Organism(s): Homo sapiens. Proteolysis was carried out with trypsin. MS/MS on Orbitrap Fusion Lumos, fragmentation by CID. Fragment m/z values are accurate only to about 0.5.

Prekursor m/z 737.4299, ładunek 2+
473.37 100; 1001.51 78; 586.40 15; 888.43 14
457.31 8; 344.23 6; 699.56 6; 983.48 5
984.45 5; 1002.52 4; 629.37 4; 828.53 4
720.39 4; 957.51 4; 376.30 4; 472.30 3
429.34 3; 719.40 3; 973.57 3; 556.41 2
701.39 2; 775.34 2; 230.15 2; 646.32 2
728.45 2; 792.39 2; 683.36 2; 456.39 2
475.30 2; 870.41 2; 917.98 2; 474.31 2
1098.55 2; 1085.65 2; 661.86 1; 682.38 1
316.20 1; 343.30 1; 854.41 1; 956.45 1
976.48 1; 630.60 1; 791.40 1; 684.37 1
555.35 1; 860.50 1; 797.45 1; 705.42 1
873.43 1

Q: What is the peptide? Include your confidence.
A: GFLAQEELLPK[TMT6plex] (very strong)

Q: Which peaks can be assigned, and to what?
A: 376.30 is y_1+, 473.37 is y_2+, 586.40 is y_3+, 699.56 is y_4+, 828.53 is y_5+, 957.51 is y_6+, 646.32 is b_6+, 775.34 is b_7+, 888.43 is b_8+, 1001.51 is b_9+, 1098.55 is b_10+, 629.37 is b_6-NH3+, 983.48 is b_9-H2O+, 973.57 is a_9+, 728.45 is prec-H2O++, 474.31 is y_2+ M+1, 1002.52 is b_9+ M+1

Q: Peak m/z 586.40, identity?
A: The m/z 586.40 peak is y_3+, meaning the last 3 residues (LPK), charge 1+.

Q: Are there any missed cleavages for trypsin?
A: Missed sites: 0.

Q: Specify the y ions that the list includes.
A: y1, y2, y3, y4, y5 and y6.

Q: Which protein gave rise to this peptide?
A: Merlin (NF2, P35240), residues 161 to 171.